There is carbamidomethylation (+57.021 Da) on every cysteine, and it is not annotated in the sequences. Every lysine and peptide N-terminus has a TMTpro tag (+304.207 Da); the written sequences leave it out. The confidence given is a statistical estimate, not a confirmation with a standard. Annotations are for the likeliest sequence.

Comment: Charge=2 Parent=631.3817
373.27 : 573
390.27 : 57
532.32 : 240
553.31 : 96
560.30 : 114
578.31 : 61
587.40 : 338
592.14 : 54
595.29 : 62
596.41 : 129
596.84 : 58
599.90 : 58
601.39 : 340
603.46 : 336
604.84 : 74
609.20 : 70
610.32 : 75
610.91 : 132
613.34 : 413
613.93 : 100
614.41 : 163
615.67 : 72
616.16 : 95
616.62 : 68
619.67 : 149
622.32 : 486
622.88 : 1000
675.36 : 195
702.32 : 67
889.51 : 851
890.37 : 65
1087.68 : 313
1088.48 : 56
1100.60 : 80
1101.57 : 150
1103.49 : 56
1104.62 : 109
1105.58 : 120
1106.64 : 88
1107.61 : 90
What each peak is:
y3	373.27
a2	532.32
b2	560.30
y5	587.40
precursor-H2O++	622.32
b3	675.36
y6	702.32
b5	889.51
b5 M+1	890.37
b7	1087.68
b7 M+1	1088.48
Best hit: VRDVDVVR - good
Elemental formula: C48[13C]7H97N15[15N]2O16
Mass error: +1.1 ppm
Bonds covered: 4 of 7
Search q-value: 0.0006
Neutral mass: 1260.749 Da
Stretches of unproven order: V1-R2, V4-D5

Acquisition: The sample was obtained from Streptomyces formicae. The sample: material: whole-cell biomass; medium: SFM agar; time: 5 days growth. Digestion enzyme: trypsin. How were the spectra acquired? On Orbitrap Eclipse, using CID. Fragment masses are of low resolution, good to about 0.5 m/z.